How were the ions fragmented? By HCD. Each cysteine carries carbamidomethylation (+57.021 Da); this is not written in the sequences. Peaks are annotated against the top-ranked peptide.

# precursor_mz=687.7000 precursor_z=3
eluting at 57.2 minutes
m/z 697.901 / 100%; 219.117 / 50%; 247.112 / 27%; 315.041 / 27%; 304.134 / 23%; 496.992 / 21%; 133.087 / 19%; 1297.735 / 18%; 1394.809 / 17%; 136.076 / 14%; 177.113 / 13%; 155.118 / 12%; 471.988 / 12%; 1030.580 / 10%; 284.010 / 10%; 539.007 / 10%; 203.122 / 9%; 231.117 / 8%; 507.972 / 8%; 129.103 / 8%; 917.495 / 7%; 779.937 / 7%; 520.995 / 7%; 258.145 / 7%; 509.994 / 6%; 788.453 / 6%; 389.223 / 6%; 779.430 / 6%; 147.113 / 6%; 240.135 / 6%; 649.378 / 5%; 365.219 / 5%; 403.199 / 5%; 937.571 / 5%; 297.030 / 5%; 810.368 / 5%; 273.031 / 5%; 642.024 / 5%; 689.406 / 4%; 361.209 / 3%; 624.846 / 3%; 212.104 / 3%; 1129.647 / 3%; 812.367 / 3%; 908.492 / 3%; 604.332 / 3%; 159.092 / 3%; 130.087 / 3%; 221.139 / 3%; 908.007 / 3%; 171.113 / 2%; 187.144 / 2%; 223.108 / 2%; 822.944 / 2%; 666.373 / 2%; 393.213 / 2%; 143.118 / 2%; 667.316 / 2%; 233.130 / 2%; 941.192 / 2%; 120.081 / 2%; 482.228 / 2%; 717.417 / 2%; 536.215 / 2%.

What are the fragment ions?
129.103 y1-H2O, 130.087 y1-NH3, 136.076 imm(Y), 143.118 internal-GL-CO, 147.113 y1, 171.113 internal-GL, 219.117 a2, 240.135 b3-CH4SO, 247.112 b2, 258.145 internal-GLS, 304.134 b3, 361.209 y3, 365.219 internal-PPAV, 604.332 y5, 649.378 y12(2+), 666.373 parent-CH4SO(3+), 667.316 b6, 697.901 y13(2+), 717.417 y6, 779.430 y14(2+), 779.937 y14(2+) isotope, 788.453 y7, 822.944 y15(2+), 908.007 y17(2+), 917.495 y8, 1030.580 y9, 1129.647 y10, 1297.735 y12, 1394.809 y13

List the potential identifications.
M(ox)VGLSYPPAVIEALKDVDK, probability 90%

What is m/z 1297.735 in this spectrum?
Identity of m/z 1297.735: y12 - the last 12 residues (PAVIEALKDVDK), charge 1+.